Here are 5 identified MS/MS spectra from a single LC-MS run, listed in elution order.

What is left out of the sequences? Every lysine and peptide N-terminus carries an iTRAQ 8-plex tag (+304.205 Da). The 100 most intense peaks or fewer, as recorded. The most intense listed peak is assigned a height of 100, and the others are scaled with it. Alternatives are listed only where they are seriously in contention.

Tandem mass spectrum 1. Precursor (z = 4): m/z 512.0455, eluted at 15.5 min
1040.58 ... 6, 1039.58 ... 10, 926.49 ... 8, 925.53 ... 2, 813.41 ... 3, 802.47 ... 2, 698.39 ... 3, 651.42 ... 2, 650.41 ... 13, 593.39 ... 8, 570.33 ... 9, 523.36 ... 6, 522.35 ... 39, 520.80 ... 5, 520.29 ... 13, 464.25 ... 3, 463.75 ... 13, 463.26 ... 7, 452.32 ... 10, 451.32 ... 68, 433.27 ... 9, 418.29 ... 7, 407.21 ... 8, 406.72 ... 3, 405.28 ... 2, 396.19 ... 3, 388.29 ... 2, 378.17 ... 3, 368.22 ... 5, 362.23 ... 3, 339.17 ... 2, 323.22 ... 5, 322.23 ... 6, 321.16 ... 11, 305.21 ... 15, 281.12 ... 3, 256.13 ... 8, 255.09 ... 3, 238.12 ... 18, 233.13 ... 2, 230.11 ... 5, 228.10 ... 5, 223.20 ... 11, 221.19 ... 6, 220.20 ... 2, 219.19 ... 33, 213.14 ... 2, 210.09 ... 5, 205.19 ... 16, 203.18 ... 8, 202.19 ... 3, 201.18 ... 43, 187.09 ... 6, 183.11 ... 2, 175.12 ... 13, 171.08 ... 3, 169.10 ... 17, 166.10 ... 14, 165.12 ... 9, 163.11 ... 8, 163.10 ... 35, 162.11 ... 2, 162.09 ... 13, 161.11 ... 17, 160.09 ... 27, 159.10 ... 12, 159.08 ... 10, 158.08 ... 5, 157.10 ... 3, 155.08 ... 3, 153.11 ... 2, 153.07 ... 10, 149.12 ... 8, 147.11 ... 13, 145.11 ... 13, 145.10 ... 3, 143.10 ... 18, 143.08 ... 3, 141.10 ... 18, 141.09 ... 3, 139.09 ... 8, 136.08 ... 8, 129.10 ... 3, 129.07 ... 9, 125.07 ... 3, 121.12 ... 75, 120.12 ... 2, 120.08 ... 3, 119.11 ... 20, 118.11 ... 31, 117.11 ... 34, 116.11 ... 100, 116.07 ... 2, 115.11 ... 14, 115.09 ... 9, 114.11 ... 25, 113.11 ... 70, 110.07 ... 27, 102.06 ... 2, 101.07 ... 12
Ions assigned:
451.32 y1 +K
522.35 y2 +A
593.39 y3 +A
650.41 y4 +G
362.23 b1 +G
433.27 b2 +A
570.33 b3 +H
698.39 b4 +Q
813.41 b5 +N[Deamidated]
407.21 b5^2+
926.49 b6 +I
463.75 b6^2+
1039.58 b7 +I
520.29 b7^2+
405.28 a2
230.11 int TGA
238.12 int PAS-H2O
256.13 int PAS
101.07 immonium Q
110.07 immonium H
305.21 whole tag
113.11 reporter ion
114.11 reporter ion
115.11 reporter ion
116.11 reporter ion
117.11 reporter ion
118.11 reporter ion
119.11 reporter ion
120.12 reporter ion
121.12 reporter ion
452.32 y1 M+1
464.25 b6^2+ M+1
520.80 b7^2+ M+1
523.36 y2 M+1
651.42 y4 M+1
1040.58 b7 M+1
Top hit: GAHQN[Deamidated]IIPASTGAAK [95%]
Neutral mass: 2044.153 Da

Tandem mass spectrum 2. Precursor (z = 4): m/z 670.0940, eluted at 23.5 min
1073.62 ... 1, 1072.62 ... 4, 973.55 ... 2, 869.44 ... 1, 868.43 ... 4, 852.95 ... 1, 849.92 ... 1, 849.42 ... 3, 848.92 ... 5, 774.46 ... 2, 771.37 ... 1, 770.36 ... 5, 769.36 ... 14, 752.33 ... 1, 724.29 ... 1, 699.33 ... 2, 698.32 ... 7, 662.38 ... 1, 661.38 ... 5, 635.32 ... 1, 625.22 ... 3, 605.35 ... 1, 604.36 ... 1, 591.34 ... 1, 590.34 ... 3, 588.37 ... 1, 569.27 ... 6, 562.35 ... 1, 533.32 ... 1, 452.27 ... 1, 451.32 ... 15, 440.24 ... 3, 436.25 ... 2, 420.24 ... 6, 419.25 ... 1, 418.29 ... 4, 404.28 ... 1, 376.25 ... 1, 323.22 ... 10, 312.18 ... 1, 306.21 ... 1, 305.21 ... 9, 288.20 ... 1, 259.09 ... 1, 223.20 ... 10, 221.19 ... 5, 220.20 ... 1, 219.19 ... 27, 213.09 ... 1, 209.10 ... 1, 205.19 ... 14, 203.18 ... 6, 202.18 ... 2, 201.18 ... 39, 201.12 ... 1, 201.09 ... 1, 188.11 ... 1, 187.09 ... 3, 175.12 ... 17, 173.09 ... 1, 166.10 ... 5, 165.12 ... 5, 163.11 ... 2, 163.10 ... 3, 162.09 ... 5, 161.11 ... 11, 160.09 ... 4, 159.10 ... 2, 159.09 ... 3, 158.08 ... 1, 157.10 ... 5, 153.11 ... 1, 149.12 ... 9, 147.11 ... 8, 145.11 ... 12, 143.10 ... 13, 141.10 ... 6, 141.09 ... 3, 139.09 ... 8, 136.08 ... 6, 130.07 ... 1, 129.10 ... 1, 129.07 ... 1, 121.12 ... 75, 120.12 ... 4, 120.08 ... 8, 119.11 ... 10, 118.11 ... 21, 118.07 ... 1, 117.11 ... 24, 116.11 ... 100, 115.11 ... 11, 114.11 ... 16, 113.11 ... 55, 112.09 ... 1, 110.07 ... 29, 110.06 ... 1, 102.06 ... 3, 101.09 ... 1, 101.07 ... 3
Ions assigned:
175.12 y1 +R
312.18 y2 +H
440.24 y3 +Q
569.27 y4 +E
698.32 y5 +E
769.36 y6 +A
868.43 y7 +V
420.24 b1 +D
533.32 b2 +L
590.34 b3 +G
661.38 b4 +A
774.46 b5 +I
973.55 b7 +AQ
1072.62 b8 +V
605.35 b9^2+ +H
848.92 b14^2+
752.33 y6-NH3
562.35 a3
101.07 immonium Q
102.06 immonium E
110.07 immonium H
112.09 immonium R-NH3
113.11 reporter ion
114.11 reporter ion
115.11 reporter ion
116.11 reporter ion
117.11 reporter ion
118.11 reporter ion
119.11 reporter ion
120.12 reporter ion
121.12 reporter ion
591.34 b3 M+1
662.38 b4 M+1
699.33 y5 M+1
770.36 y6 M+1
771.37 y6 M+2
849.42 b14^2+ M+1
849.92 b14^2+ M+2
1073.62 b8 M+1
Top hit: DLGAIAQVHAEN[Deamidated]GDIVAEEQHR [85%]
Neutral mass: 2676.347 Da

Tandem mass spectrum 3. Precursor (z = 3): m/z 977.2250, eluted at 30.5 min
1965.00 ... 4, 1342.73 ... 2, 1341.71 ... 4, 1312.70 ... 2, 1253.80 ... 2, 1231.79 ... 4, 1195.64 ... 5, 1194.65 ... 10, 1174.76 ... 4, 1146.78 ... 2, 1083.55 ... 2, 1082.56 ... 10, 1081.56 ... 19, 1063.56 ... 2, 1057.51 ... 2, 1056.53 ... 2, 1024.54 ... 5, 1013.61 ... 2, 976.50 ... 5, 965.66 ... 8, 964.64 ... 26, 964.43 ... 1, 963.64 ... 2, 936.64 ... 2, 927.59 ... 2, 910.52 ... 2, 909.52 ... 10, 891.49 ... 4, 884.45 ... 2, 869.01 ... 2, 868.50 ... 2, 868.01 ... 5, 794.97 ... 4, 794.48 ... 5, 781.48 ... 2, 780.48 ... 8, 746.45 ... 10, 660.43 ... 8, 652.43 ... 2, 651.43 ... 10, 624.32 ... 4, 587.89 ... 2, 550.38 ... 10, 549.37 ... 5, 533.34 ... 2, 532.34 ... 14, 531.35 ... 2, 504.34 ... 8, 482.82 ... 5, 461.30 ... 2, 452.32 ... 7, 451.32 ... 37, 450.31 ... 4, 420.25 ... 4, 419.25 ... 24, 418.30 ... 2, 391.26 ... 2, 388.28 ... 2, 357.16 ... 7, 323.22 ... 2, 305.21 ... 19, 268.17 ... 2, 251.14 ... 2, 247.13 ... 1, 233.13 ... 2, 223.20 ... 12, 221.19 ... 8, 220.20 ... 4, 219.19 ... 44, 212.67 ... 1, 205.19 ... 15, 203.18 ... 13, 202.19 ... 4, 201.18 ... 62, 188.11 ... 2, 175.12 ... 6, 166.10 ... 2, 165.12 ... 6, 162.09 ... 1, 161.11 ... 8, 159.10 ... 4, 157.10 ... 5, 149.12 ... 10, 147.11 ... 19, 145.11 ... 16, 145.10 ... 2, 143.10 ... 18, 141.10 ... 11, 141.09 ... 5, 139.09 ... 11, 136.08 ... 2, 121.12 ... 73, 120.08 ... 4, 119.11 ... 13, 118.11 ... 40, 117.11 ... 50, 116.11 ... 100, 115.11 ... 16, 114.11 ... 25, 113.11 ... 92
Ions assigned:
451.32 y1 +K
550.38 y2 +V
651.43 y3 +T
780.48 y4 +E
909.52 y5 +E
1024.54 y6 +D
1081.56 y7 +G
1194.65 y8 +L
1341.71 y9 +F
1965.00 y15
419.25 b1 +N
532.34 b2 +L
964.64 b3 +K
482.82 b3^2+
531.35 b4^2+ +P
1174.76 b5 +L
587.89 b5^2+
1231.79 b6 +G
794.48 b9^2+ +PMQ
868.01 b10^2+ +F
891.49 y5-H2O
1063.56 y7-H2O
391.26 a1
504.34 a2
936.64 a3
1146.78 a5
268.17 int PLG
357.16 int PMQ
624.32 int PLGPMQ
305.21 whole tag
113.11 reporter ion
114.11 reporter ion
115.11 reporter ion
116.11 reporter ion
117.11 reporter ion
118.11 reporter ion
119.11 reporter ion
121.12 reporter ion
420.25 b1 M+1
452.32 y1 M+1
533.34 b2 M+1
652.43 y3 M+1
781.48 y4 M+1
794.97 b9^2+ M+1
1082.56 y7 M+1
1195.64 y8 M+1
Top hit: NLKPLGPMQFLGDEETVK via the M+1 peak [99%]
Protein match: Phosphoglycerate mutase (A0A3Q1G514)
Position in protein: 223-240
Neutral mass: 2928.653 Da (M+1 peak)

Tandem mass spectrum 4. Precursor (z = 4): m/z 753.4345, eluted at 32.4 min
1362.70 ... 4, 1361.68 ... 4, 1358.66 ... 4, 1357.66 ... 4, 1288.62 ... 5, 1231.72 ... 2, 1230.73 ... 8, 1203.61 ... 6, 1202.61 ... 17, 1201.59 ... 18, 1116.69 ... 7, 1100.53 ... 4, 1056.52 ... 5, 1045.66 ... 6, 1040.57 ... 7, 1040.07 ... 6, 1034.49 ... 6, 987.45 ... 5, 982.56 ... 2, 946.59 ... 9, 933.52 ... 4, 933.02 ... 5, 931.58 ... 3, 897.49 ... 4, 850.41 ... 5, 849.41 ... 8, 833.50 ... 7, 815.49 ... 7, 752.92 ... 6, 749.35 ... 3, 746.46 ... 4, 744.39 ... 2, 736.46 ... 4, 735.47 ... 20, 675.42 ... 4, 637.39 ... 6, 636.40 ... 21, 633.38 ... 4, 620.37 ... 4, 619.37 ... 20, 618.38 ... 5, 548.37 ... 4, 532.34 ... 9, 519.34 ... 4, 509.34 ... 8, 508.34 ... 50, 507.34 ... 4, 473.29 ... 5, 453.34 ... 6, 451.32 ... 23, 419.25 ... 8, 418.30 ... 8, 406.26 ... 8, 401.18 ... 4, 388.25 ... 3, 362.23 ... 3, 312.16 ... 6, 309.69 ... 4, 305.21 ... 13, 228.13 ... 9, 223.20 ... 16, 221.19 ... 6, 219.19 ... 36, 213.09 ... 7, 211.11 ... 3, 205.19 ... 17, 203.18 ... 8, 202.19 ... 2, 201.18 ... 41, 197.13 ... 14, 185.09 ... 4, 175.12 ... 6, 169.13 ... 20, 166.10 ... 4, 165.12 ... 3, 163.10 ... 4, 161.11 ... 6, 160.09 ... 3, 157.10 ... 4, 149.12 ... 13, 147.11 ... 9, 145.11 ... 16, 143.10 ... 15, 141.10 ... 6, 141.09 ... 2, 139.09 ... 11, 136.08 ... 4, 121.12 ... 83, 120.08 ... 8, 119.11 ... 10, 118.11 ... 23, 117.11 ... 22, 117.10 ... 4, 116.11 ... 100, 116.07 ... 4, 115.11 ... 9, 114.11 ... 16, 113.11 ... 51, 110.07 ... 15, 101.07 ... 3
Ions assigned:
451.32 y1 +K
508.34 y2 +G
636.40 y3 +Q
735.47 y4 +V
931.58 y6 +PV
419.25 b1 +N
532.34 b2 +I
633.38 b3 +T
746.46 b4 +L
833.50 b5 +S
946.59 b6 +L
1045.66 b7 +V
1116.69 b8 +A
1230.73 b9 +N
897.49 b14^2+
933.02 b15^2+ +A
982.56 b16^2+ +V
1040.07 b17^2+ +D
619.37 y3-NH3
815.49 b5-H2O
312.16 int VDP
101.07 immonium Q
110.07 immonium H
305.21 whole tag
113.11 reporter ion
114.11 reporter ion
115.11 reporter ion
116.11 reporter ion
117.10 reporter ion
117.11 reporter ion
118.11 reporter ion
119.11 reporter ion
121.12 reporter ion
509.34 y2 M+1
620.37 y3-NH3 M+1
637.39 y3 M+1
736.46 y4 M+1
933.52 b15^2+ M+1
1040.57 b17^2+ M+1
Top hit: NITLSLVANPSHLEAVDPVVQGK via the M+1 peak [99%]
Protein match: 2-oxoglutarate dehydrogenase complex component E1 (A0A3Q1G992)
Position in protein: 371-393
Neutral mass: 3009.709 Da (M+1 peak)

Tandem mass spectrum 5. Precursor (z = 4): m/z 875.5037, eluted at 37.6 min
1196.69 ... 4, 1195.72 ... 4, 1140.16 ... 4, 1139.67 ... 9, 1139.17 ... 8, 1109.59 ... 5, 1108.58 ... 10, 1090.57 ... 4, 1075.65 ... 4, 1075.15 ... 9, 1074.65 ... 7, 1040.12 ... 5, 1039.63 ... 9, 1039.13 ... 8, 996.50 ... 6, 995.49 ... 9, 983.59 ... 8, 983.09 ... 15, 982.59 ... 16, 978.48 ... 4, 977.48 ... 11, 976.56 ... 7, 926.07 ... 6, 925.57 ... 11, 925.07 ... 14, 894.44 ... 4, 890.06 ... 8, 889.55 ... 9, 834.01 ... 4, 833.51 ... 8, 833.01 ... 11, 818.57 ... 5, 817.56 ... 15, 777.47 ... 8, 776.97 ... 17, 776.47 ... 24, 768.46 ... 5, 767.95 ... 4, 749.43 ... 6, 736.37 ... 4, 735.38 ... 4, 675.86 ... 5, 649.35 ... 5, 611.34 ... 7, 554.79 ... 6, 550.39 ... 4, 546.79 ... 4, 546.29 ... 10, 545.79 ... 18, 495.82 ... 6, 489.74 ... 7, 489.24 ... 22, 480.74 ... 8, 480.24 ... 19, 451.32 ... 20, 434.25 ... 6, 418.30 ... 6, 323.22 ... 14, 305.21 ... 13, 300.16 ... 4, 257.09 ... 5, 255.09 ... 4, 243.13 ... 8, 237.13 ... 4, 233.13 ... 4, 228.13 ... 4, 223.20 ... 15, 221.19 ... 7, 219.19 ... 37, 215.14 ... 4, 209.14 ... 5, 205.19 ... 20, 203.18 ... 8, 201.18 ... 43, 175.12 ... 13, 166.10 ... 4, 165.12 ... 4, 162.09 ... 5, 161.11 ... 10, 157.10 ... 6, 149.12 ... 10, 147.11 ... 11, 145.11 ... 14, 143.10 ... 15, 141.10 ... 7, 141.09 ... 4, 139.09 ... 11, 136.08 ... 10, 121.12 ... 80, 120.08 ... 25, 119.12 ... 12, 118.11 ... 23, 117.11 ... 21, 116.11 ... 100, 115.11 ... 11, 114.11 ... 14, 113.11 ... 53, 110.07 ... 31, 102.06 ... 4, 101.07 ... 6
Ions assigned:
175.12 y1 +R
817.56 y4 +KPL
776.47 y11^2+
833.01 y12^2+ +L
889.55 y13^2+ +I
925.07 y14^2+ +A
982.59 y15^2+ +D
1039.13 y16^2+ +L
1074.65 y17^2+ +A
1139.17 y18^2+ +E
1195.72 y19^2+ +L
434.25 b1 +E
649.35 b4 +GSA
736.37 b5 +S
894.44 b7 +GT
995.49 b8 +T
1108.58 b9 +L
767.95 y11-NH3^2+
977.48 b8-H2O
1090.57 b9-H2O
300.16 int ALD
102.06 immonium E
113.11 reporter ion
114.11 reporter ion
115.11 reporter ion
116.11 reporter ion
117.11 reporter ion
118.11 reporter ion
119.12 reporter ion
121.12 reporter ion
768.46 y11-NH3^2+ M+1
776.97 y11^2+ M+1
777.47 y11^2+ M+2
818.57 y4 M+1
833.51 y12^2+ M+1
834.01 y12^2+ M+2
890.06 y13^2+ M+1
925.57 y14^2+ M+1
926.07 y14^2+ M+2
978.48 b8-H2O M+1
983.09 y15^2+ M+1
983.59 y15^2+ M+2
996.50 b8 M+1
1039.63 y16^2+ M+1
1040.12 y16^2+ M+2
1075.15 y17^2+ M+1
1075.65 y17^2+ M+2
1109.59 b9 M+1
1139.67 y18^2+ M+1
1140.16 y18^2+ M+2
Top hit: EGSASGTTLLEALDAILPPARPTDKPLR via the M+1 peak [99%]
Neutral mass: 3497.986 Da (M+1 peak)

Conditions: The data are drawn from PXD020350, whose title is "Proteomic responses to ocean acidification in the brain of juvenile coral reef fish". The biological source of the sample is Acanthochromis polyacanthus. Sample details: material: whole brain; time: juvenile, 5 weeks old; extract: protein, tryptic peptides, SCX fractionated; mixed channels: control and elevated CO2 (short-term, long-term, inter-generational) for sensitive and tolerant parental phenotypes. For digestion, trypsin was used. Instrument for these spectra: Q Exactive HF.